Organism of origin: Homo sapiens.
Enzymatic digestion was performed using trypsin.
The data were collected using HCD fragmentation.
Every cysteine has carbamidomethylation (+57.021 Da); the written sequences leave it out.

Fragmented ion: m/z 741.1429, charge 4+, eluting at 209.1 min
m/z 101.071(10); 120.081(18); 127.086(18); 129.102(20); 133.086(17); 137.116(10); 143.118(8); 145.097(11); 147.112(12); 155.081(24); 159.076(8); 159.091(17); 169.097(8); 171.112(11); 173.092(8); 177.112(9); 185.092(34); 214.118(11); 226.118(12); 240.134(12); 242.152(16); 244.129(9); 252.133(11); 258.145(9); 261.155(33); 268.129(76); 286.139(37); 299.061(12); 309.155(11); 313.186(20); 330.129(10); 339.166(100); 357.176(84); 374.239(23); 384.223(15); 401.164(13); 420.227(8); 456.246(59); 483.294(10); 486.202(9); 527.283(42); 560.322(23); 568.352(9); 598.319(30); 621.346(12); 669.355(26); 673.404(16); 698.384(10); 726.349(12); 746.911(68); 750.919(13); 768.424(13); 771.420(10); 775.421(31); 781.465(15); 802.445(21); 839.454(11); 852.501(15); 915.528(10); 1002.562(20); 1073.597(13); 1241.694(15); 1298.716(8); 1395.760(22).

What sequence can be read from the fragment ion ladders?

For precursor m/z 741.1429 and charge 4+: neutral mass 2960.542 Da.

y fragments, read from the C-terminus, starting with one water and one proton (19.018):
y1 147.112: +128.094 = K
y2 261.155: +114.043 = N
y3 374.239: +113.084 = L/I
y4 560.322: +186.083 = W
y5 673.404: +113.082 = L/I
y6 802.445: +129.041 = E
y7 915.528: +113.083 = L/I
y8 1002.562: +87.034 = S
y9 1073.597: +71.035 = A
y11 1241.694: +168.097 = a gap that fits A + P (order open)
y12 1298.716: +57.022 = G
y13 1395.760: +97.044 = P
Delta (MH+ - last y): 1565.79 = residues left unassigned

The b ladder begins at 1.007 (a proton) and is read from the N-terminus:
b2 185.092: +184.085 = a gap that fits P + S (order open)
b3 286.139: +101.047 = T
b4 357.176: +71.037 = A
b5 456.246: +99.070 = V
b6 527.283: +71.037 = A
b7 598.319: +71.036 = A
b8 669.355: +71.036 = A
b9 768.424: +99.069 = V
b10 839.454: +71.030 = A

Joining the ladders at b 839.454 and y 1395.760: 727.34 = residues left unassigned

Result: {184.085}TAVAAAVA{727.34}PG{168.097}ASLELWLNK, incomplete where a mass is shown. L = Leu or Ile.

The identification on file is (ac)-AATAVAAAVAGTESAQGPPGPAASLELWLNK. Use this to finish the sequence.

184.085 Da is (ac)-AA, whose residues add up to 184.085.
727.34 Da is GTESAQGP, whose residues add up to 727.314.
168.097 Da is PA, whose residues add up to 168.090.
Peptide mass: 2960.524 Da (calculated).

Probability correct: 0.99
Fragment assignments:
101.071	imm Q
127.086	internal GP-CO
129.102	y1-H2O+
143.118	internal AV-CO
145.097	internal AT-CO
147.112	y1+
155.081	internal GP
159.076	internal GT
159.091	imm W
169.097	internal PA
171.112	internal AV
173.092	internal AT
185.092	b2+
214.118	internal AAA
226.118	internal GPA
240.134	internal PAA
244.129	y2-NH3+
252.133	internal GPP
258.145	a3+
261.155	y2+
268.129	b3-H2O+
286.139	b3+
309.155	internal GPPG
313.186	internal AVAA
339.166	b4-H2O+
357.176	b4+
374.239	y3+
456.246	b5+
527.283	b6+
560.322	y4+
598.319	b7+
621.346	y11++
669.355	b8+
673.404	y5+
698.384	y13++
746.911	y14++
768.424	b9+
775.421	y15++
802.445	y6+
839.454	b10+
915.528	y7+
1002.562	y8+
1073.597	y9+
1241.694	y11+
1298.716	y12+
1395.760	y13+